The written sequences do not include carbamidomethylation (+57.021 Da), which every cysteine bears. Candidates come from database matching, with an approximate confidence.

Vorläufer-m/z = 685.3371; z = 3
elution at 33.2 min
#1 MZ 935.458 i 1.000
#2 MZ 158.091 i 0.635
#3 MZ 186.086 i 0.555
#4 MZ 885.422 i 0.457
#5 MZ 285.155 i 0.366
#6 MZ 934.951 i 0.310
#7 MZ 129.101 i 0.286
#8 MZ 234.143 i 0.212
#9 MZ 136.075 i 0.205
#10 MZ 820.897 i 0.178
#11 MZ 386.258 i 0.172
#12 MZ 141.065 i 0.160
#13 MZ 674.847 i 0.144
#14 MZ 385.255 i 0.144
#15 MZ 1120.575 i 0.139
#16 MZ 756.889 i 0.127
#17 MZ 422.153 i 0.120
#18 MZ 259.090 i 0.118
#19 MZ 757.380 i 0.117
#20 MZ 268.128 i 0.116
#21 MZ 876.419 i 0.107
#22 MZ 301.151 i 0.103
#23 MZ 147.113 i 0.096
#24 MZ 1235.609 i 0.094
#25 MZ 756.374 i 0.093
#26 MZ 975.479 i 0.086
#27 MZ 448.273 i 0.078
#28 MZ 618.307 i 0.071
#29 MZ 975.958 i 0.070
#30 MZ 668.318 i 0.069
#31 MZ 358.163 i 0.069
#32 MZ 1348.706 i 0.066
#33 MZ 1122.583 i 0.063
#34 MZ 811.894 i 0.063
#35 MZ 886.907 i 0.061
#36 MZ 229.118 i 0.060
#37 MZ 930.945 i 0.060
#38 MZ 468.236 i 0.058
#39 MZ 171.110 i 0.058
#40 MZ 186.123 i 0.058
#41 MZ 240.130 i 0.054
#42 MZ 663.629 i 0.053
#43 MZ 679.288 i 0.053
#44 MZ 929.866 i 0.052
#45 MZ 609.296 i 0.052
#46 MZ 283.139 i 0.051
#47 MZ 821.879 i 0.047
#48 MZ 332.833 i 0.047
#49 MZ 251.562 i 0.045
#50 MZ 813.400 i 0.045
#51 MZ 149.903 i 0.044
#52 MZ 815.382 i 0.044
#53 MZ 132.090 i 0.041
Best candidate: NAVEEYLDGKPTSSDTISK
Estimated confidence: confident, 99%
PTMs: none
Molecular formula: C87H140N22O35
Calculated monoisotopic mass: 2052.9851 Da
Bond coverage: 11 of 18
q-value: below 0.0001
Protein: THO complex subunit 5 (thoc-5, C2BR94)
Protein positions: 73-91
Taxon: Caenorhabditis elegans
Measured neutral mass: 2052.989 Da
Peak assignments: 147.113 y1 +K, 234.143 y2 +S, 448.273 y4 +TI, 935.458 y9, 468.236 y9²⁺, 1120.575 y11 +GK, 1235.609 y12 +D, 618.307 y12²⁺, 1348.706 y13 +L, 674.847 y13²⁺, 756.374 y14²⁺ +Y, 820.897 y15²⁺ +E, 885.422 y16²⁺ +E, 934.951 y17²⁺ +V, 186.086 b2 +NA, 285.155 b3 +V, 129.101 y1-H2O, 609.296 y12-H2O²⁺, 811.894 y15-H2O²⁺, 876.419 y16-H2O²⁺, 268.128 b3-NH3, 158.091 a2, 171.110 internal AV, 186.123 internal GK, 229.118 internal VE, 259.090 internal EE, 301.151 internal DGK, 422.153 internal EEY, 136.075 immonium Y

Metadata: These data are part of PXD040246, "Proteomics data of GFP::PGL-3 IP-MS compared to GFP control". Sample source (organism): Caenorhabditis elegans. Experimental condition: material: embryos; treatment: heat stress (26 °C); extract: GFP-Trap immunoprecipitation. The peptides result from digestion with trypsin. The peptide ions were fragmented by HCD; the mass spectrometer was Orbitrap Exploris 480.